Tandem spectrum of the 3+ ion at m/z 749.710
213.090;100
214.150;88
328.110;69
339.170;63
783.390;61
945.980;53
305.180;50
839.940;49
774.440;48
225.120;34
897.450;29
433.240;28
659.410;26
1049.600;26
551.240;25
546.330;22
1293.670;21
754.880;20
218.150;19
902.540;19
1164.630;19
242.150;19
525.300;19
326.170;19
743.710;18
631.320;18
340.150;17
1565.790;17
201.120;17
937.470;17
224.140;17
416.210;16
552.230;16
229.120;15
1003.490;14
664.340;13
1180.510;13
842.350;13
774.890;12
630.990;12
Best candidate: QIDPDLGSQEDFKDLLQSAK
P(correct): 99%
Modified residues: none
Molecular formula: C97H155N25O36
Theoretical neutral mass: 2246.1067 Da
Share of listed intensity explained: 77%
Species: Rattus norvegicus
Peak annotations:
mz,ion
201.120,y2-NH3
218.150,y2
224.140,b2-H2O
225.120,b2-NH3
229.120,internal ID
242.150,b2
305.180,y3
326.170,internal IDP
339.170,b3-H2O
340.150,b3-NH3
416.210,y4-NH3
433.240,y4
525.300,y9++
546.330,y5
551.240,b5-H2O
552.230,b5-NH3
630.990,y17+++
631.320,y17+++ isotope
659.410,y6
664.340,b6-H2O
743.710,precursor-H2O+++
754.880,y13++
774.440,y7
774.890,y14-NH3++
783.390,y14++
839.940,y15++
897.450,y16++
902.540,y8
937.470,y17-NH3++
945.980,y17++
1003.490,y18++
1049.600,y9
1164.630,y10
1180.510,b11-H2O
1293.670,y11
1565.790,y14

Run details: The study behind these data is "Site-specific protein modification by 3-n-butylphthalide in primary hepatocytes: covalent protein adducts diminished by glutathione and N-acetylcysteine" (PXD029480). In terms of species, the sample is from Rattus norvegicus. The peptides result from digestion with trypsin. Tandem mass spectra were obtained on Q Exactive HF-X.